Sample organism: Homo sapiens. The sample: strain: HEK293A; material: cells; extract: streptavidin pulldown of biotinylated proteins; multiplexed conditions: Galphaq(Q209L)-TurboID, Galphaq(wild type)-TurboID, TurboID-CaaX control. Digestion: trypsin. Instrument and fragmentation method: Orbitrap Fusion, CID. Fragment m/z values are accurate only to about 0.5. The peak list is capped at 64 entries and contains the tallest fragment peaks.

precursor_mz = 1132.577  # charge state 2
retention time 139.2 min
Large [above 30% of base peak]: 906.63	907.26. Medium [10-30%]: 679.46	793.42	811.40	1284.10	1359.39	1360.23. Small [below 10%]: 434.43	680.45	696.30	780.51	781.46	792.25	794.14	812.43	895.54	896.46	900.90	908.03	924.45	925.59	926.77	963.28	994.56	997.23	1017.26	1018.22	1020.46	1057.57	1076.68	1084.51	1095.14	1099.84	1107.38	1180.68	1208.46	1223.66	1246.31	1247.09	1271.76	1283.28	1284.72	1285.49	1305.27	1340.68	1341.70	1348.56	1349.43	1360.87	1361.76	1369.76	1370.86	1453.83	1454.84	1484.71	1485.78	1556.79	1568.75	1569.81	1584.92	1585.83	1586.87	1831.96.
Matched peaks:
679.46  b3-NH3
680.45  b3-NH3 13C
696.30  b3
780.51  y4
781.46  y4 13C
793.42  b4-H2O
811.40  b4
812.43  b4 13C
895.54  y5
906.63  b5-H2O
907.26  y12-H2O 2+
924.45  b5
925.59  b5 13C
994.56  y6
1084.51  b6
1180.68  y7
1340.68  y8
1369.76  b8
1370.86  b8 13C
1453.83  y9
1454.84  y9 13C
1484.71  b9
1568.75  y10
1569.81  y10 13C
Ranked matches:
1) [+304.2071]-EYVDIC[+57.0215]WVDAEEK[+304.2071] (0.99)
PTMs: a TMTpro tag on the N-terminus, carbamidomethylation on C6 and a TMTpro tag on K13
Theoretical neutral mass: 2263.1328 Da
Share of listed intensity explained: 57%
Source protein: Zinc finger FYVE domain-containing protein 16 (ZFYVE16, Q7Z3T8)
Protein positions: 1380-1392
Organism: Homo sapiens